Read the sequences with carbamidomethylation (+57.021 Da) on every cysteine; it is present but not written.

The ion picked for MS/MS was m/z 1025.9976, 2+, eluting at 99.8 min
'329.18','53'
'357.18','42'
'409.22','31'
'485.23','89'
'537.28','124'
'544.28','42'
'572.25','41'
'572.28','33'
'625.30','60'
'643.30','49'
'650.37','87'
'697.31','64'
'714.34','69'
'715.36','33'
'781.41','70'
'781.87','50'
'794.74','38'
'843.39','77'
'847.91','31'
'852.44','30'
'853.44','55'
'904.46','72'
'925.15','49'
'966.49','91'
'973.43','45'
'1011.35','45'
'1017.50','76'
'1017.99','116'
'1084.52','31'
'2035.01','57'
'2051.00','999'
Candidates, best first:
* NELQSAAEELNAMLQYAR	almost certain, 99%
Modifications: none
Precursor mass error: +0.8 ppm
Cleavages seen: 13 of 17
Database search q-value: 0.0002
Order not fixed by the main ion series: N1-E2, E9-L10, Y16-R18
Peak labels: 329.18: a3, 357.18: b3, 409.22: y3, 485.23: b4, 537.28: y4, 544.28: a5, 572.28: b5, 625.30: b6-H2O, 643.30: b6, 650.37: y5, 697.31: b7-NH3, 714.34: b7, 781.41: y6, 843.39: b8, 847.91: y15 2+, 852.44: y7, 904.46: y16 2+, 966.49: y8, 1017.50: p-NH3 2+, 1017.99: p-NH3 2+ M+1, 2051.00: p

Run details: Protein digestion was performed with trypsin. For these measurements the instrument was timsTOF HT.